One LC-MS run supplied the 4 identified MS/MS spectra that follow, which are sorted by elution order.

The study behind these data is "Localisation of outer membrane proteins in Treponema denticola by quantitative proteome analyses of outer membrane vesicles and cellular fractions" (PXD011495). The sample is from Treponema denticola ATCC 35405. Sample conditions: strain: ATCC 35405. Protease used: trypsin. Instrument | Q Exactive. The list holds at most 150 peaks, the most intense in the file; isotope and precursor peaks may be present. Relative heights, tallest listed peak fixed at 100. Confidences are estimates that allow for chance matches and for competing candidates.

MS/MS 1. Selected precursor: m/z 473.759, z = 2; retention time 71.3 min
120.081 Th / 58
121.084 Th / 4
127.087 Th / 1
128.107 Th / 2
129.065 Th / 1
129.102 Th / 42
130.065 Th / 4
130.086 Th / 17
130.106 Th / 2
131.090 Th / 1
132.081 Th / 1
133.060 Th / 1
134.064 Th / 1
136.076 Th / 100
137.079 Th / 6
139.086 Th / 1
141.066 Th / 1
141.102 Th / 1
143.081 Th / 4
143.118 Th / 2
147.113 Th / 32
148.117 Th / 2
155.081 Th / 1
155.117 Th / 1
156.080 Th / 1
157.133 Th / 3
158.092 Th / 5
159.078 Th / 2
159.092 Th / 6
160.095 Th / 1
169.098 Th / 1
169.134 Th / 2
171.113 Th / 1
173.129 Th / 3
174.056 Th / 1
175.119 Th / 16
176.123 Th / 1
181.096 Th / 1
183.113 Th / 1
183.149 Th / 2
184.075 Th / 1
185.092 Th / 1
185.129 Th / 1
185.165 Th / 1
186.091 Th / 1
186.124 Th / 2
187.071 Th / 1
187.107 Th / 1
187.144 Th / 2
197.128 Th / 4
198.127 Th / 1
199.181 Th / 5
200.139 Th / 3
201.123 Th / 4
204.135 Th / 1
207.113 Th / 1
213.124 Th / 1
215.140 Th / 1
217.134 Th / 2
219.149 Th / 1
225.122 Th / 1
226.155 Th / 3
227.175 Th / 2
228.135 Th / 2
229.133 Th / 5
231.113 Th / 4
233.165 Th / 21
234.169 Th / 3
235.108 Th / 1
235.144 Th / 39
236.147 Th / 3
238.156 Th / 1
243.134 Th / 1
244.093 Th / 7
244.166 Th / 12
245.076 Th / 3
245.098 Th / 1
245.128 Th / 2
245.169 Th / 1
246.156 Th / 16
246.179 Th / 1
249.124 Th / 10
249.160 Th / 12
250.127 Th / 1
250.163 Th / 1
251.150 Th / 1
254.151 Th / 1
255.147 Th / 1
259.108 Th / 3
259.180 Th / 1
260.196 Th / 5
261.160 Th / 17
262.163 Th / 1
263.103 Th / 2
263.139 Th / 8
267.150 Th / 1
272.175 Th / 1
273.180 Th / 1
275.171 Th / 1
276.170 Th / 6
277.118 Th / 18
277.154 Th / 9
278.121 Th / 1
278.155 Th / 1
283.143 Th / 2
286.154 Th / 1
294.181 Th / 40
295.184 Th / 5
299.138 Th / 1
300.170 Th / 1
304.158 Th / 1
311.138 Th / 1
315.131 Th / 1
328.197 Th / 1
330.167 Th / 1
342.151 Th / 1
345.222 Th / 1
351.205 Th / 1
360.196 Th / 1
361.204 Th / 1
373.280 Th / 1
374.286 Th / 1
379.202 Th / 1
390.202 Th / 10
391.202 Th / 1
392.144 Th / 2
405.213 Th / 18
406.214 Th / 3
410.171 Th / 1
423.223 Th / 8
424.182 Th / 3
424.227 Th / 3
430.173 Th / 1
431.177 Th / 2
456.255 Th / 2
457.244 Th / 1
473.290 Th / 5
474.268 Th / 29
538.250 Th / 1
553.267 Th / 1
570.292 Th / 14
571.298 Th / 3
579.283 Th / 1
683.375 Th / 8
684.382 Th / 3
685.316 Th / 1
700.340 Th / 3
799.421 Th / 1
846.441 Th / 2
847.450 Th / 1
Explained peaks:
imm(Y): 136.076
imm(F): 120.081
y1-H2O: 129.102
y2: 294.181
a2: 235.144
y1: 147.113
internal IF-CO: 233.165
internal FE: 277.118
y3-H2O: 405.213
y1-NH3: 130.086
internal IF: 261.160
y4: 570.292
internal IFE: 390.202
internal FE-CO: 249.124
y2-NH3: 277.154
y5: 683.375
b2: 263.139
y3: 423.223
imm(Y) M+1: 137.079
y2-H2O: 276.170
y2 M+1: 295.184
imm(F) M+1: 121.084
a2 M+1: 236.147
y4 M+1: 571.298
y3-H2O M+1: 406.214
y3 M+1: 424.227
y5 M+1: 684.382
internal IF-CO M+1: 234.169
internal FE-H2O: 259.108
y6: 846.441
y1 M+1: 148.117
y1-H2O M+1: 130.106
b2-H2O: 245.128
y6 M+1: 847.450
internal IF M+1: 262.163
y4-NH3: 553.267
y2-NH3 M+1: 278.155
internal IFE M+1: 391.202
internal FE M+1: 278.121
y1-NH3 M+1: 131.090
internal FE-CO M+1: 250.127
Suggested sequence: VYIFEFK picked at isotope +1
P(correct): 99%
Order taken from the database: none

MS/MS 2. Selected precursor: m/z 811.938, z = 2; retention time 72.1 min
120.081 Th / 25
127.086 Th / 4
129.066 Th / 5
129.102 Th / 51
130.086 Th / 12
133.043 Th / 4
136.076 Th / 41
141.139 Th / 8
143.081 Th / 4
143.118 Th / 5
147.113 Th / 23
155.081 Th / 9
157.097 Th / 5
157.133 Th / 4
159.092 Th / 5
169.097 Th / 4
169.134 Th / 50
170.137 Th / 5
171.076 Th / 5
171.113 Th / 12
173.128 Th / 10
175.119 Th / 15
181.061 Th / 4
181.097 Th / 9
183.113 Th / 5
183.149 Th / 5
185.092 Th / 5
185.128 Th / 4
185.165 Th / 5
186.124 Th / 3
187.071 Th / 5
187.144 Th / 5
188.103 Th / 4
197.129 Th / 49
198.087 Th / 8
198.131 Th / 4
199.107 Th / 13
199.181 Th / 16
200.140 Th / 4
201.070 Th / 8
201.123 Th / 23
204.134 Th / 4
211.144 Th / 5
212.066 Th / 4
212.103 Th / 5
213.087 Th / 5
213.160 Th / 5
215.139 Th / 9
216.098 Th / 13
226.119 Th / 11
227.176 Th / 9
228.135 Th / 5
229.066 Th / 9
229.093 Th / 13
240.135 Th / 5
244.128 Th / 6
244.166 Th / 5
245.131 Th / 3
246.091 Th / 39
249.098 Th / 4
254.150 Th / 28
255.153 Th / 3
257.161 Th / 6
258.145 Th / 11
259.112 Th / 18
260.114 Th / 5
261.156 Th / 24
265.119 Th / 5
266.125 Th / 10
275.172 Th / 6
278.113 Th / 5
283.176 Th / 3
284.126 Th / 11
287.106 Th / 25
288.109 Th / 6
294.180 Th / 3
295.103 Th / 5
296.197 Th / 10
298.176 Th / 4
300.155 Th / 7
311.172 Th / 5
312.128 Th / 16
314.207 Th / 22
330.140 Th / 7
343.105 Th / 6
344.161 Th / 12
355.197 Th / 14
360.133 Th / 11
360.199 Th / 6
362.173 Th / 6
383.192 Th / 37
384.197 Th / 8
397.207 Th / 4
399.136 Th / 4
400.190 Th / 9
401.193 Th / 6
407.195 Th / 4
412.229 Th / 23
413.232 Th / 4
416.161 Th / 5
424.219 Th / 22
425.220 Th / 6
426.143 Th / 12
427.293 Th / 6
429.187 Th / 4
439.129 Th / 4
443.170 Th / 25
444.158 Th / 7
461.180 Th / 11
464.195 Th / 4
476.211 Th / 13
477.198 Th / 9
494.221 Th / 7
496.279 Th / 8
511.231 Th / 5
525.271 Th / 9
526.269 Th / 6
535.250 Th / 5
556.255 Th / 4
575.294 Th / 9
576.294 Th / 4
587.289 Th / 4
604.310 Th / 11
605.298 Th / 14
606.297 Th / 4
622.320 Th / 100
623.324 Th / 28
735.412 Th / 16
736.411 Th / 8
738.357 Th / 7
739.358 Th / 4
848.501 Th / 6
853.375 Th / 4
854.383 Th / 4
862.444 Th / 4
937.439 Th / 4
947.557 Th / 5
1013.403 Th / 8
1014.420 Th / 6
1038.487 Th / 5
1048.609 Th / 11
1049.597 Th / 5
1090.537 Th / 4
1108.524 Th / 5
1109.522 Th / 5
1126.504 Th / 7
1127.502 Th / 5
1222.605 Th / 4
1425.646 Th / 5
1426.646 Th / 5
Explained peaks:
y5: 622.320
y1-H2O: 129.102
imm(Y): 136.076
b2: 246.091
y5 M+1: 623.324
b4-H2O: 443.170
y2: 261.156
y1: 147.113
internal ITV: 314.207
y3: 424.219
y6: 735.412
internal NNT-H2O: 312.128
y5-NH3: 605.298
internal PTYN: 476.211
y1-NH3: 130.086
internal PTY-H2O: 344.161
b3: 360.133
y9: 1048.609
y5-H2O: 604.310
b4: 461.180
internal ITV-H2O: 296.197
y4: 525.271
b2-NH3: 229.066
y6 M+1: 736.411
internal NNT: 330.140
b4-NH3: 444.158
b3-NH3: 343.105
y2-NH3: 244.128
internal PTY: 362.173
y3 M+1: 425.220
internal ITVI: 427.293
y8: 947.557
y3-NH3: 407.195
y5-NH3 M+1: 606.297
b5-H2O: 556.255
Suggested sequence: MNNTITVIIPTYNK picked at isotope +1
P(correct): 99%
Order taken from the database: M1-N2, V7-I8

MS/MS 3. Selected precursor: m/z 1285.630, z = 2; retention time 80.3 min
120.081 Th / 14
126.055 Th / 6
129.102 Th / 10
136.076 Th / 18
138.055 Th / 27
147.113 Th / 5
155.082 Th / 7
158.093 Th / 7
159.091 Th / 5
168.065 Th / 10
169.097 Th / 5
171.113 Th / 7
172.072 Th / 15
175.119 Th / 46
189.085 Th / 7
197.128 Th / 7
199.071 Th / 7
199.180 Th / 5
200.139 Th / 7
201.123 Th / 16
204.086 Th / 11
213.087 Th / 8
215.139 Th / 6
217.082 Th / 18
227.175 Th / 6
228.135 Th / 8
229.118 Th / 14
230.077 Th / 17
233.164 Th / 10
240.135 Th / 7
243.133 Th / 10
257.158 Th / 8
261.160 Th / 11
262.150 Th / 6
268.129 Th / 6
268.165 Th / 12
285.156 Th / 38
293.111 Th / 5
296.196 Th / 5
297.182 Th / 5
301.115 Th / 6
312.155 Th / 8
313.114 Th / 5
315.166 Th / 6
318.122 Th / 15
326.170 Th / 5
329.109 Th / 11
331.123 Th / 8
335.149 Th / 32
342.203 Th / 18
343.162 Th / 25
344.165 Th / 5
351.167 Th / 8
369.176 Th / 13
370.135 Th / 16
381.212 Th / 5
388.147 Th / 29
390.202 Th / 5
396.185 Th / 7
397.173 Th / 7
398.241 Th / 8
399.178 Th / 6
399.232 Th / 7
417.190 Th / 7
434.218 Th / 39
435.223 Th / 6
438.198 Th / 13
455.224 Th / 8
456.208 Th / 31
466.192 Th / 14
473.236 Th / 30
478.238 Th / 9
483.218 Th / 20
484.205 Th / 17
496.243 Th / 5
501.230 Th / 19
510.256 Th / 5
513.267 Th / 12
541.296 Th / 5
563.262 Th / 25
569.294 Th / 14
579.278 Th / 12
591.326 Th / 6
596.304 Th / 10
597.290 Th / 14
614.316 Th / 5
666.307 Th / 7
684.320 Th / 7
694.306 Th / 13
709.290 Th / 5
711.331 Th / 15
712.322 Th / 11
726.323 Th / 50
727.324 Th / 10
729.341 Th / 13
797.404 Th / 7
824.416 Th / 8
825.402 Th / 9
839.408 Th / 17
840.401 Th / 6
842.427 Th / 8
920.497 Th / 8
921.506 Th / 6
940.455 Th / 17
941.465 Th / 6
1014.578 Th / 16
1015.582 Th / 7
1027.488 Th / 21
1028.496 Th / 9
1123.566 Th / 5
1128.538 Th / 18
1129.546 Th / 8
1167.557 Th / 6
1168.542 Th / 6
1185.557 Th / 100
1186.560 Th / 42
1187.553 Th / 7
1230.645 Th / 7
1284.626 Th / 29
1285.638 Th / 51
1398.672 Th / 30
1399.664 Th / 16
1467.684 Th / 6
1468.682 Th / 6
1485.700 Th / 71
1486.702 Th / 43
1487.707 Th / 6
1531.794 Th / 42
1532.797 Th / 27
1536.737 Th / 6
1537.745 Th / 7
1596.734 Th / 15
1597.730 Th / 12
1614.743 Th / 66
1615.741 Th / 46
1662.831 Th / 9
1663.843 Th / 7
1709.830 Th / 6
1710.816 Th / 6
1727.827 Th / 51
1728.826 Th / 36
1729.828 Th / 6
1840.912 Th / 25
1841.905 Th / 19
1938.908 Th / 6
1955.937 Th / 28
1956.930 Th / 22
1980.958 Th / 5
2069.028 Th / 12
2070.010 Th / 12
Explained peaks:
y10: 1185.557
y13: 1485.700
y14: 1614.743
y15: 1727.827
y5: 726.323
y1: 175.119
y14 M+1: 1615.741
y13 M+1: 1486.702
y10 M+1: 1186.560
y3: 434.218
internal NGL: 285.156
y15 M+1: 1728.826
y2: 335.149
a5: 473.236
y12: 1398.672
b4: 388.147
y17: 1955.937
y16: 1840.912
y4: 563.262
y17 M+1: 1956.930
y8: 1027.488
b5-H2O: 483.218
y16 M+1: 1841.905
b5: 501.230
b2: 217.082
imm(Y): 136.076
internal LLD: 342.203
y9: 1128.538
b5-NH3: 484.205
y7: 940.455
y6: 839.408
y12 M+1: 1399.664
internal LD-CO: 201.123
b4-H2O: 370.135
y14-H2O: 1596.734
b7-H2O: 711.331
y2-NH3: 318.122
internal NG: 172.072
internal LD: 229.118
b6-NH3: 597.290
b7: 729.341
y14-H2O M+1: 1597.730
y18: 2069.028
b7-NH3: 712.322
y5 M+1: 727.324
b6-H2O: 596.304
internal LE: 243.133
y8 M+1: 1028.496
b8-NH3: 825.402
internal NGLL: 398.241
y9 M+1: 1129.546
b3: 331.123
b8: 842.427
b8-H2O: 824.416
y10 M+2: 1187.553
internal GL: 171.113
b2-H2O: 199.071
internal TI-H2O: 197.128
y3-NH3: 417.190
y1-NH3: 158.093
a2: 189.085
y13-NH3: 1468.682
y7 M+1: 941.465
internal LL: 227.175
y3 M+1: 435.223
y15 M+2: 1729.828
y13 M+2: 1487.707
y15-H2O: 1709.830
y10-H2O: 1167.557
y13-H2O: 1467.684
internal ENG: 301.115
y17-NH3: 1938.908
internal TI: 215.139
internal YE: 293.111
b6: 614.316
b3-H2O: 313.114
internal LL-CO: 199.180
Suggested sequence: SENGLLDLLESNVGTSTIYEVC[+57.0215]R picked at isotope +1
P(correct): 99%
Order taken from the database: S1-E2, N12-V13

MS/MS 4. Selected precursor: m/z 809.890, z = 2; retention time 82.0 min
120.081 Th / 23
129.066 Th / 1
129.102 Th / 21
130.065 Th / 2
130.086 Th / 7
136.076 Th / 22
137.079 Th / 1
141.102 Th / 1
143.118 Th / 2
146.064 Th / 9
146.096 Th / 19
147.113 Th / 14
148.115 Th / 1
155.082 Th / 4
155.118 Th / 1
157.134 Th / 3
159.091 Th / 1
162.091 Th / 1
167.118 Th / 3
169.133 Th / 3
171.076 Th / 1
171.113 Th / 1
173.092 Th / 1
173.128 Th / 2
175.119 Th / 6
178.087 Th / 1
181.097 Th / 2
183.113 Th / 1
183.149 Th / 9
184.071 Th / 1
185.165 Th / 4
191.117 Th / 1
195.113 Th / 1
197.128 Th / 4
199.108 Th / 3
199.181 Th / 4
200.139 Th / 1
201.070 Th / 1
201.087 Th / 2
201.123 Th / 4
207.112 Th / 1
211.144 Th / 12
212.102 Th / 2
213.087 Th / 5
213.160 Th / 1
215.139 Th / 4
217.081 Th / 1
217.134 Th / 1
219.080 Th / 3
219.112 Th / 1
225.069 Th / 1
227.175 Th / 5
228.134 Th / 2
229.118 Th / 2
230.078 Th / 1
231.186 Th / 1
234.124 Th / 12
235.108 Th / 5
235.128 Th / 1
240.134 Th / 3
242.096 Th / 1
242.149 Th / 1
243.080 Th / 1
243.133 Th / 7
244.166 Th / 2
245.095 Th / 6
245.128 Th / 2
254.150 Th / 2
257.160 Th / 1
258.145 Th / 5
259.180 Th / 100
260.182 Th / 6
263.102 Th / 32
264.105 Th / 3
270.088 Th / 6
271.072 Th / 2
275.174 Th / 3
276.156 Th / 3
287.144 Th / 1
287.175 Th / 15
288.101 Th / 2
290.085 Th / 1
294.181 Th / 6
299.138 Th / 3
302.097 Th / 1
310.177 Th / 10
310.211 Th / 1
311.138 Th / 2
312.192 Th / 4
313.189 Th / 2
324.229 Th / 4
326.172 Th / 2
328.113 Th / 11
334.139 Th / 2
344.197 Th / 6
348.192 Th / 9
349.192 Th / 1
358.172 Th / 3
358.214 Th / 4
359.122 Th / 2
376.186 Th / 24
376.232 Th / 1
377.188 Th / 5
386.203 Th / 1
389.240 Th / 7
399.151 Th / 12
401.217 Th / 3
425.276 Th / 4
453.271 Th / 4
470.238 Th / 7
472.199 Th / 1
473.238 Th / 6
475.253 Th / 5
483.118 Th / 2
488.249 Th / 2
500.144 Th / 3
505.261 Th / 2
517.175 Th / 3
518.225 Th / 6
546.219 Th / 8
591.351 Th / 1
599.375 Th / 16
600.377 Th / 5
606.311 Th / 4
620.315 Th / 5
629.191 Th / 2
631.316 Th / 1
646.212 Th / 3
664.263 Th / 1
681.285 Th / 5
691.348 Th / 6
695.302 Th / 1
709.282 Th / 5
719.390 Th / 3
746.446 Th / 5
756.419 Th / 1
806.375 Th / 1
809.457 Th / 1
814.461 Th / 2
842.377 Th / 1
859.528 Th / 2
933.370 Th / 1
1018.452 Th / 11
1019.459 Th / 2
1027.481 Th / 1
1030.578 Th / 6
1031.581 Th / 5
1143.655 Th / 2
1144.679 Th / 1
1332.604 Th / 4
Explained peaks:
a2: 259.180
imm(F): 120.081
imm(Y): 136.076
y1-H2O: 129.102
a1: 146.096
b2: 287.175
y1: 147.113
internal PDDA: 399.151
internal PDD: 328.113
y8: 1018.452
y2: 310.177
internal PDDAF: 546.219
b5-H2O: 470.238
y1-NH3: 130.086
y3: 473.238
a2 M+1: 260.182
b3: 344.197
y5: 691.348
internal GSL: 258.145
y4: 620.315
internal PDDAFY: 709.282
y12: 1332.604
b4: 401.217
internal GSL-H2O: 240.134
internal IGG: 228.134
b5: 488.249
y8 M+1: 1019.459
internal LPD: 326.172
internal DAF: 334.139
y6: 806.375
y1 M+1: 148.115
internal DDA: 302.097
imm(Y) M+1: 137.079
Suggested sequence: [+26.0157]-FIGGSLPDDAFYYK
P(correct): 85%
Order taken from the database: F1-I2, P7-D8